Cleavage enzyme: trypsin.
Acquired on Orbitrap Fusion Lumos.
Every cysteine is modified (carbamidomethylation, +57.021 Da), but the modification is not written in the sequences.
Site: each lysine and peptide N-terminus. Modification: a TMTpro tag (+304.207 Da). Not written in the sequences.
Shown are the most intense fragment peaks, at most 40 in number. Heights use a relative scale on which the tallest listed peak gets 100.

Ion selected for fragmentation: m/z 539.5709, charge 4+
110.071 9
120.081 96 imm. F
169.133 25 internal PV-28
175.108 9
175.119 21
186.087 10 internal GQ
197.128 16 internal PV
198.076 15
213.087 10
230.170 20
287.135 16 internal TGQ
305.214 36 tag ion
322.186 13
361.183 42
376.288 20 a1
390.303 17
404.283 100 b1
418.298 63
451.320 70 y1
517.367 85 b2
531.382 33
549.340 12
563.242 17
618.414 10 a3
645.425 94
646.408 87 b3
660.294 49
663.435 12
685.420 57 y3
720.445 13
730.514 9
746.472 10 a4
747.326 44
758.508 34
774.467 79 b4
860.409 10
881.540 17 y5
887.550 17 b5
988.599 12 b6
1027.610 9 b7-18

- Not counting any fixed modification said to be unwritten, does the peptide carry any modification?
  No modifications to list.

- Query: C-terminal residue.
  It is lysine (K).

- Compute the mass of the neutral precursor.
  Result 2154.254 Da; calc: (m/z − 1.00728) × 4.

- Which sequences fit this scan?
  - VLEQLTGQTPVFSK, 0.99

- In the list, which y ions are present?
  y1, y3 and y5.